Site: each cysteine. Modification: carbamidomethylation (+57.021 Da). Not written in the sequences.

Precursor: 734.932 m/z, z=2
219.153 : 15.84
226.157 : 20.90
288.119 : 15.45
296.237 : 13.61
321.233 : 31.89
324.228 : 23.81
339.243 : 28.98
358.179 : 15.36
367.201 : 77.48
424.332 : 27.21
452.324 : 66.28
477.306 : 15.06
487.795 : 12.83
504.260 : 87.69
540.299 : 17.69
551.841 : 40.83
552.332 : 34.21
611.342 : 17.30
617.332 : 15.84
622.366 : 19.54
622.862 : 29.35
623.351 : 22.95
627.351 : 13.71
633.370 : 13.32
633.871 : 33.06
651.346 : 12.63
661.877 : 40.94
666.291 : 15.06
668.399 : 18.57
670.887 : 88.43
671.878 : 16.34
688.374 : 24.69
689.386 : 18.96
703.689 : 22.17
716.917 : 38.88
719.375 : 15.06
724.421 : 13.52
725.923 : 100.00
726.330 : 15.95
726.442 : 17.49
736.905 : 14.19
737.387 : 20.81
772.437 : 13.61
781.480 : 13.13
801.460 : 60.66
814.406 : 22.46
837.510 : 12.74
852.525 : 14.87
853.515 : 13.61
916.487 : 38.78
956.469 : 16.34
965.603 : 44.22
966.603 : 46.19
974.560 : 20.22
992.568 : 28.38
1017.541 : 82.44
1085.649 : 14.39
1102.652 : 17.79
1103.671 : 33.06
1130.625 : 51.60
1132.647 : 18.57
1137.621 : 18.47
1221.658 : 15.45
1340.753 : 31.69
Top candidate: KPLITDLALHYGK
Estimated confidence: 99%
Modified residues: none
Theoretical neutral mass: 1467.8449 Da
Matched intensity: 64%
Precursor neutral mass: 1467.849 Da
Peak labels:
219.153 : 15.84 ?
226.157 : 20.90 b2
288.119 : 15.45 ?
296.237 : 13.61 ?
321.233 : 31.89 b3-H2O
324.228 : 23.81 int(PLI)
339.243 : 28.98 b3
358.179 : 15.36 ?
367.201 : 77.48 y3
424.332 : 27.21 a4
452.324 : 66.28 b4
477.306 : 15.06 ?
487.795 : 12.83 ?
504.260 : 87.69 y4
540.299 : 17.69 ?
551.841 : 40.83 b10²⁺
552.332 : 34.21 ?
611.342 : 17.30 ?
617.332 : 15.84 y5
622.366 : 19.54 y11²⁺
622.862 : 29.35 y11²⁺ isotope
623.351 : 22.95 ?
627.351 : 13.71 ?
633.370 : 13.32 b11²⁺
633.871 : 33.06 ?
651.346 : 12.63 ?
661.877 : 40.94 b12²⁺
666.291 : 15.06 ?
668.399 : 18.57 b6
670.887 : 88.43 y12²⁺
671.878 : 16.34 ?
688.374 : 24.69 y6
689.386 : 18.96 ?
703.689 : 22.17 ?
716.917 : 38.88 ?
719.375 : 15.06 ?
724.421 : 13.52 ?
725.923 : 100.00 p-H2O²⁺
726.330 : 15.95 ?
726.442 : 17.49 ?
736.905 : 14.19 ?
737.387 : 20.81 ?
772.437 : 13.61 ?
781.480 : 13.13 b7
801.460 : 60.66 y7
814.406 : 22.46 ?
837.510 : 12.74 ?
852.525 : 14.87 b8
853.515 : 13.61 ?
916.487 : 38.78 y8
956.469 : 16.34 ?
965.603 : 44.22 b9
966.603 : 46.19 b9 isotope
974.560 : 20.22 ?
992.568 : 28.38 ?
1017.541 : 82.44 y9
1085.649 : 14.39 b10-NH3
1102.652 : 17.79 b10
1103.671 : 33.06 ?
1130.625 : 51.60 y10
1132.647 : 18.57 ?
1137.621 : 18.47 ?
1221.658 : 15.45 ?
1340.753 : 31.69 y12

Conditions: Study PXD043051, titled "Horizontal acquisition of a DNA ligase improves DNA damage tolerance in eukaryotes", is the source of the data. The analysed material came from Adineta vaga. Recorded for this sample: material: whole animal soluble protein extract. The digestion used trypsin. Instrument used: timsTOF Pro.